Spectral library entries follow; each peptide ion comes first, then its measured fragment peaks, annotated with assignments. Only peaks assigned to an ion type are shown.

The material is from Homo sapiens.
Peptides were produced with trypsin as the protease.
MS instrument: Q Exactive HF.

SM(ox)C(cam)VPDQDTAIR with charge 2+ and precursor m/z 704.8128
101.07 [3%] imm Q
133.04 [17%] imm C(cam)
171.08 [6%] b2-CH4SO
175.12 [16%] y1
235.07 [27%] b2
331.11 [4%] b3-CH4SO
395.10 [22%] b3
456.17 [3%] int PDQD
460.29 [8%] y4
466.18 [6%] a4
494.17 [3%] b4
818.40 [5%] y7
897.43 [3%] y8-H2O
915.45 [100%] y8
1014.53 [9%] y9
1174.55 [11%] y10
Conf.: 0.99